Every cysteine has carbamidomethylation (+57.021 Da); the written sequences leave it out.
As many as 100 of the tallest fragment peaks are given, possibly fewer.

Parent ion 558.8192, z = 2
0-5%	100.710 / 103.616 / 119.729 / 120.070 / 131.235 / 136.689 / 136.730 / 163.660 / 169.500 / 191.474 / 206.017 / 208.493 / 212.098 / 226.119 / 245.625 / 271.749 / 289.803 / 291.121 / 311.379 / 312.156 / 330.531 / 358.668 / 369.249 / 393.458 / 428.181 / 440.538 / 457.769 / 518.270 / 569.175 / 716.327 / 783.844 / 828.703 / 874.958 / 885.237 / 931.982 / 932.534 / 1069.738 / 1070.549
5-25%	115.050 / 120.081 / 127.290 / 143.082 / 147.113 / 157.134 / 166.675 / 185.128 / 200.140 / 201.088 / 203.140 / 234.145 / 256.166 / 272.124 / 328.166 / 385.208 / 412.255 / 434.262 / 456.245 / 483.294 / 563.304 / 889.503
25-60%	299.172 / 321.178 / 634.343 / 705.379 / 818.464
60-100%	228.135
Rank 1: [Carbamyl]-ALALAAEISSK 99%
Modifications: carbamylation on the N-terminus; Source protein: Delta(3,5)-Delta(2,4)-dienoyl-CoA isomerase, mitochondrial (ECH1, Q13011); Position in protein: 257-267; Observed mass: 1115.624 Da
Ions assigned:
115.050,b_1
143.082,internal-AA
147.113,y_1
157.134,internal-LA-CO
185.128,internal-LA
200.140,a_2
201.088,internal-AE
228.135,b_2
234.145,y_2
256.166,internal-ALA
272.124,internal-AAE
299.172,b_3
321.178,y_3
369.249,internal-LALA
385.208,internal-LAAE
412.255,b_4
434.262,y_4
483.294,b_5
563.304,y_5
634.343,y_6
705.379,y_7
818.464,y_8
889.503,y_9

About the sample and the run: The sample is from Homo sapiens. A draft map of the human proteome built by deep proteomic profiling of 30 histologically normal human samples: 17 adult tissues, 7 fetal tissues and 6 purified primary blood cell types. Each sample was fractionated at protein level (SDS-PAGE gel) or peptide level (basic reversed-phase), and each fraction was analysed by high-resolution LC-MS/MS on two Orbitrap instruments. Sample details: clinical group: histologically normal; time: adult; material: kidney; extract: basic reversed-phase peptide fractionation; method: basic reversed-phase fractionation, LTQ Orbitrap Velos; fraction: 18. These are HCD spectra.